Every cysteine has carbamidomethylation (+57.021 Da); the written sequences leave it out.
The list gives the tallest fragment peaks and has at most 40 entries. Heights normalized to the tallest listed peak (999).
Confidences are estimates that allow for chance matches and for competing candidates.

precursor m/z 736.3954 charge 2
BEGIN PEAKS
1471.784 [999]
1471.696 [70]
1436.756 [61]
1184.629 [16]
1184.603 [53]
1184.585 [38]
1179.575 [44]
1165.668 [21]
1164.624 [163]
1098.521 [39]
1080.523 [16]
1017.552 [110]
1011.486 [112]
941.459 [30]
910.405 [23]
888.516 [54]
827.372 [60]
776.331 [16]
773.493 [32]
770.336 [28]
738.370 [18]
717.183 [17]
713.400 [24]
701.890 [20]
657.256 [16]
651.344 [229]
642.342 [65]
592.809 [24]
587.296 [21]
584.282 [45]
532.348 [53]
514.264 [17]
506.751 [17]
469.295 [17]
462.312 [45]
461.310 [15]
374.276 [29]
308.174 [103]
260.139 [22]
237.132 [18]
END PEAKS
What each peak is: 374.276 y3 +VKK, 461.310 y4 +S, 532.348 y5 +A, 773.493 y7 +QL, 888.516 y8 +D, 1017.552 y9 +E, 1164.624 y10 +F, 651.344 y11²⁺ +H, 308.174 b3 +AVH, 584.282 b5 +FE, 827.372 b7 +DQ, 1011.486 b9 +LA, 1098.521 b10 +S, 642.342 y11-H2O²⁺, 1080.523 b10-H2O, 1179.575 b11-H2O, 1471.784 precursor
Best hit: AVHFEDQLASVKK - very strong, 99%
Modifications: none
Elemental formula: C66H106N18O20
Matched intensity: 77%
Bond coverage: 9 of 12
Organism: Escherichia coli
Measured neutral mass: 1470.776 Da
Termini: one end was not made by the enzyme
Order taken from the database: A1-V2, V11-K13

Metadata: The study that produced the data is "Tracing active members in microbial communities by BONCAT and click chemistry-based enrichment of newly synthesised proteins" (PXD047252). Species listed for the study: Saccharomyces cerevisiae and Escherichia coli str. K-12 substr. W3110. Conditions of this sample: extract: newly synthesised protein eluate (amino acid-blocked streptavidin beads). For digestion, trypsin was used. Data were collected on Bruker Daltonics timsTOF series.